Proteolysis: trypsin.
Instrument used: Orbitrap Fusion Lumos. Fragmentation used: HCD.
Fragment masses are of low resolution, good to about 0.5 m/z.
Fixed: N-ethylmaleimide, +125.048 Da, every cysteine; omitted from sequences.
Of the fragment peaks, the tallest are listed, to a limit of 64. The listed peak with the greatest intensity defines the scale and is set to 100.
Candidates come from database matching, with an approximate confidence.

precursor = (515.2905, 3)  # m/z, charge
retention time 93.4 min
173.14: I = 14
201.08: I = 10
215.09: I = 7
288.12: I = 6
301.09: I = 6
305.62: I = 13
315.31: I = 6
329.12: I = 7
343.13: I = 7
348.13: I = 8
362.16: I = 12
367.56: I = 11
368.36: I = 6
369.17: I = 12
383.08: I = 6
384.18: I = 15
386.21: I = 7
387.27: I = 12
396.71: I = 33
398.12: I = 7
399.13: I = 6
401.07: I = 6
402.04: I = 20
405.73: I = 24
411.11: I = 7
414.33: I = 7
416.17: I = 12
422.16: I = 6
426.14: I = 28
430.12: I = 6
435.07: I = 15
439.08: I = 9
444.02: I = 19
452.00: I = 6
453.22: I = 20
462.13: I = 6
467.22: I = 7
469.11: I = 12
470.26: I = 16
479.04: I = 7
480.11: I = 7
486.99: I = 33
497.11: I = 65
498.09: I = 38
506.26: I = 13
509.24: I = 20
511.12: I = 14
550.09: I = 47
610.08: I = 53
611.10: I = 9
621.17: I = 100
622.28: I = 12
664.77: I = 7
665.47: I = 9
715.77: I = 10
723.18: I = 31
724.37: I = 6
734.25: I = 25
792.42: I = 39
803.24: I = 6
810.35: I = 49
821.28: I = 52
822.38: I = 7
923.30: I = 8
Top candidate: QRPEVLSIADIFR
P(correct): 0.99
Monoisotopic mass: 1542.8518 Da; Mass error: -1.4 ppm; Matched intensity: 54%; Observed mass: 1542.850 Da; Residues the ladder does not order: Q1-E4, I11-R13
Peak identities:
mz,ion
305.62,b(5)^2
362.16,b(6)^2
367.56,y(6)^2
396.71,b(7)-H2O^2
402.04,y(7)-H2O^2
405.73,b(7)^2
411.11,y(7)^2
435.07,y(3)
453.22,b(8)-H2O^2
462.13,b(8)^2
509.24,parent-H2O^3
511.12,b(4)
550.09,y(4)
610.08,b(5)
611.10,b(5) isotope
621.17,y(5)
622.28,y(5) isotope
723.18,b(6)
724.37,b(6) isotope
734.25,y(6)
803.24,y(7)-H2O
810.35,b(7)
821.28,y(7)
822.38,y(7) isotope
923.30,b(8)